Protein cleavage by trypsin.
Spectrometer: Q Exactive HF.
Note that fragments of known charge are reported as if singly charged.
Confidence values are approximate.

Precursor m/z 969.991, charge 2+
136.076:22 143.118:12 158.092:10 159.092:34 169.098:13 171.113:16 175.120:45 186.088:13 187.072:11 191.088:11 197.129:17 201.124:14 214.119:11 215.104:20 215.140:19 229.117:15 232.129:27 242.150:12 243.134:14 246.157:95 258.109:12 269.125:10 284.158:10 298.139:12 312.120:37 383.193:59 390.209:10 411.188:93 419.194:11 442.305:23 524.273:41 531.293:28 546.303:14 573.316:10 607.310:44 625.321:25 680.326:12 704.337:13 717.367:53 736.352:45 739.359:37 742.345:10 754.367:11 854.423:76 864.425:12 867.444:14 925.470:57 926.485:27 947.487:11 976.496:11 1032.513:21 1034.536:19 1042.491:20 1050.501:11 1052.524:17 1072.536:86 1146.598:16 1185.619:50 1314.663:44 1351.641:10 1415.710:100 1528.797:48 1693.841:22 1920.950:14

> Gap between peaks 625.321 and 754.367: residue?
It works out to 129.046, which fits glutamate (E) (residue mass 129.043).

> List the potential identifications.
[-17.0265]-QAEVLTELFAHWGLDAR (99%)

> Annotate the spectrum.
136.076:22 [unassigned] 143.118:12 [int. GL-CO] 158.092:10 [y1-NH3] 159.092:34 [immonium W] 169.098:13 [unassigned] 171.113:16 [int. GL] 175.120:45 [y1] 186.088:13 [unassigned] 187.072:11 [int. DA] 191.088:11 [unassigned] 197.129:17 [int. LT-H2O] 201.124:14 [int. EV-CO] 214.119:11 [unassigned] 215.104:20 [unassigned] 215.140:19 [int. LT] 229.117:15 [int. EV] 232.129:27 [unassigned] 242.150:12 [unassigned] 243.134:14 [int. EL] 246.157:95 [y2] 258.109:12 [unassigned] 269.125:10 [unassigned] 284.158:10 [unassigned] 298.139:12 [unassigned] 312.120:37 [b3] 383.193:59 [a4] 390.209:10 [unassigned] 411.188:93 [b4] 419.194:11 [unassigned] 442.305:23 [unassigned] 524.273:41 [b5] 531.293:28 [y5] 546.303:14 [unassigned] 573.316:10 [unassigned] 607.310:44 [b6-H2O] 625.321:25 [b6] 680.326:12 [unassigned] 704.337:13 [unassigned] 717.367:53 [y6] 736.352:45 [b7-H2O] 739.359:37 [unassigned] 742.345:10 [unassigned] 754.367:11 [b7] 854.423:76 [y7] 864.425:12 [unassigned] 867.444:14 [b8] 925.470:57 [y8] 926.485:27 [unassigned] 947.487:11 [unassigned] 976.496:11 [unassigned] 1032.513:21 [unassigned] 1034.536:19 [unassigned] 1042.491:20 [unassigned] 1050.501:11 [unassigned] 1052.524:17 [unassigned] 1072.536:86 [y9] 1146.598:16 [unassigned] 1185.619:50 [y10] 1314.663:44 [y11] 1351.641:10 [unassigned] 1415.710:100 [y12] 1528.797:48 [y13] 1693.841:22 [b15] 1920.950:14 [unassigned]

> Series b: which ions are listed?
b3, b4, b5, b6, b7, b8 and b15.